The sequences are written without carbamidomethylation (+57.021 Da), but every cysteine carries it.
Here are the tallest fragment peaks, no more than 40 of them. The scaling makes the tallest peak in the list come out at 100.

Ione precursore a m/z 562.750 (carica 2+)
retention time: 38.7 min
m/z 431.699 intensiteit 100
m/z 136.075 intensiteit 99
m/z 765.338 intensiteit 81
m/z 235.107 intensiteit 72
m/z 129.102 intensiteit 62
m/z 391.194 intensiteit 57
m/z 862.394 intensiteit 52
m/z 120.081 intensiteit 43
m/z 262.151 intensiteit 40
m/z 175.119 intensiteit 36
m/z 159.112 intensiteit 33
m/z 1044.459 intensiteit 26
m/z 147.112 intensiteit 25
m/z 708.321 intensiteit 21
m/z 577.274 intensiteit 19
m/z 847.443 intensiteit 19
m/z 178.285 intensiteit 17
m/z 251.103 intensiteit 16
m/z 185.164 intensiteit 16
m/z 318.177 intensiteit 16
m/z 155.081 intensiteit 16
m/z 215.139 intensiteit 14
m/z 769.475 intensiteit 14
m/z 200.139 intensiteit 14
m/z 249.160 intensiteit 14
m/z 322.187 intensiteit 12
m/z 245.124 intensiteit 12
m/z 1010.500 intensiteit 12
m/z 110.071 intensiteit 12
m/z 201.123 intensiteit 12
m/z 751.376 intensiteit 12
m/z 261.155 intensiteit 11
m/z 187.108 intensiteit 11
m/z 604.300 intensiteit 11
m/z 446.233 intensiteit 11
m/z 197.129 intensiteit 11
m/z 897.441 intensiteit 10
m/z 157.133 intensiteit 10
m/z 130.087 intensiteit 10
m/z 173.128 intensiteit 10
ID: DFPGMMQGGGK (0.99)
Formula: C47H73N13O15S2; Bonds covered: 8 of 10; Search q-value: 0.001; Precursor neutral mass: 1123.485 Da
Ion assignments:
m/z 431.699 intensiteit 100 (y9++)
m/z 136.075 intensiteit 99 (?)
m/z 765.338 intensiteit 81 (y8)
m/z 235.107 intensiteit 72 (a2)
m/z 129.102 intensiteit 62 (y1-H2O)
m/z 391.194 intensiteit 57 (?)
m/z 862.394 intensiteit 52 (y9)
m/z 120.081 intensiteit 43 (immonium F)
m/z 262.151 intensiteit 40 (?)
m/z 175.119 intensiteit 36 (?)
m/z 159.112 intensiteit 33 (?)
m/z 1044.459 intensiteit 26 (?)
m/z 147.112 intensiteit 25 (y1)
m/z 708.321 intensiteit 21 (y7)
m/z 577.274 intensiteit 19 (y6)
m/z 847.443 intensiteit 19 (?)
m/z 178.285 intensiteit 17 (?)
m/z 251.103 intensiteit 16 (?)
m/z 185.164 intensiteit 16 (?)
m/z 318.177 intensiteit 16 (y4)
m/z 155.081 intensiteit 16 (PG internal)
m/z 215.139 intensiteit 14 (?)
m/z 769.475 intensiteit 14 (?)
m/z 200.139 intensiteit 14 (?)
m/z 249.160 intensiteit 14 (?)
m/z 322.187 intensiteit 12 (?)
m/z 245.124 intensiteit 12 (?)
m/z 1010.500 intensiteit 12 (?)
m/z 110.071 intensiteit 12 (?)
m/z 201.123 intensiteit 12 (?)
m/z 751.376 intensiteit 12 (?)
m/z 261.155 intensiteit 11 (y3)
m/z 187.108 intensiteit 11 (y2-NH3)
m/z 604.300 intensiteit 11 (?)
m/z 446.233 intensiteit 11 (y5)
m/z 197.129 intensiteit 11 (?)
m/z 897.441 intensiteit 10 (?)
m/z 157.133 intensiteit 10 (?)
m/z 130.087 intensiteit 10 (y1-NH3)
m/z 173.128 intensiteit 10 (?)

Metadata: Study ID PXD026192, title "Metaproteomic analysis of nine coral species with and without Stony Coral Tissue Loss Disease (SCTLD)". Coral skeleton with tissue was lysed in 5% SDS by brushing and tip sonication, then reduced (DTT), alkylated (CAA) and trypsin-digested on micro S-traps; label-free bottom-up LC-MS/MS on an Orbitrap Fusion Lumos. Sample details: organism: Colpophyllia natans; material: coral nubbin (tissue with skeleton). Protease for the digest: trypsin. Spectra from Orbitrap Fusion Lumos.